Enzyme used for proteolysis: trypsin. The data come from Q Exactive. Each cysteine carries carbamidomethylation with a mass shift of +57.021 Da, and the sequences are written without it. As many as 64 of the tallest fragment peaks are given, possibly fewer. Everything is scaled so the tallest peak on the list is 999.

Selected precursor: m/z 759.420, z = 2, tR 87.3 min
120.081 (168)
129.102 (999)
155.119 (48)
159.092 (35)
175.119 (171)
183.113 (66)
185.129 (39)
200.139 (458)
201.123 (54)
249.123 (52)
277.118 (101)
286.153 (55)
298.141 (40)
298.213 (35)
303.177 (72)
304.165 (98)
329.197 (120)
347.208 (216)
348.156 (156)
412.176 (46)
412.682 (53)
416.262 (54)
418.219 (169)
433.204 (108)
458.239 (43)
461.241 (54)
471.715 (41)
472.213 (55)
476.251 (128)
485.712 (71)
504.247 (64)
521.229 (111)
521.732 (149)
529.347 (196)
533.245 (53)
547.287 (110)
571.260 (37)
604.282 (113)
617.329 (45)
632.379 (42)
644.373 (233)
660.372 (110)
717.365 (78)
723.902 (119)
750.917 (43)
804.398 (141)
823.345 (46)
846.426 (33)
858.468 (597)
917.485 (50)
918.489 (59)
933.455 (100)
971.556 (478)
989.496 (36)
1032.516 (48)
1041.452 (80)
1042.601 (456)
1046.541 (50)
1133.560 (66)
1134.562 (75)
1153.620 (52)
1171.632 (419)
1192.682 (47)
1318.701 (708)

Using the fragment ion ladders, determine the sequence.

The precursor ion at m/z 759.420 carries charge 2+, so its neutral mass is 1516.825 Da.

y ladder, read from the C-terminal end, beginning with water plus a proton (19.018):
y1 175.119: +156.101 = R
y2 303.177: +128.058 = Q
y3 416.262: +113.085 = L/I
y4 529.347: +113.085 = L/I
y5 644.373: +115.026 = D
y7 858.468: +214.095 = a mass that would fit D + V
y8 971.556: +113.088 = L/I
y10 1171.632: +200.076 = a mass that would fit A + E
y11 1318.701: +147.069 = F
From the end of the y ladder to the whole peptide (MH+): 199.13 = a mass that would fit A + K

b series from the N-terminal end, starting value H+ (1.007):
b2 200.139: +199.132 = a mass that would fit A + K
b3 347.208: +147.069 = F
b4 476.251: +129.043 = E
b5 547.287: +71.036 = A
b6 660.372: +113.085 = L/I
b 989.496: +329.124 = a gap that this step does not resolve

Result: <gap 199.132>FEAL<gap 214.095>DLLQR, incomplete where a mass is shown. I and L are not distinguished.

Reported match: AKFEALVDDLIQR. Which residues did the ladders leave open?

AK weighs 199.132, for the gap of 199.132.
VD weighs 214.095, for the gap of 214.095.
Calculated mass 1516.825 Da; observed 1516.825 Da.

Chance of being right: 99%
Explained peaks: 1318.701 -> y(11), 858.468 -> y(7), 971.556 -> y(8), 200.139 -> b(2), 1171.632 -> y(10), 644.373 -> y(5), 347.208 -> b(3), 529.347 -> y(4), 175.119 -> y(1), 120.081 -> immonium F, 348.156 -> int. FEA, 476.251 -> b(4), 329.197 -> b(3)-H2O, 723.902 -> y(12)++, 547.287 -> b(5), 660.372 -> b(6), 277.118 -> int. FE, 303.177 -> y(2), 183.113 -> b(2)-NH3, 286.153 -> y(2)-NH3, 416.262 -> y(3), 461.241 -> int. FEAL, 1153.620 -> y(10)-H2O, 249.123 -> int. FE-CO, 458.239 -> b(4)-H2O, 632.379 -> a(6), 185.129 -> int. AL, 989.496 -> b(9)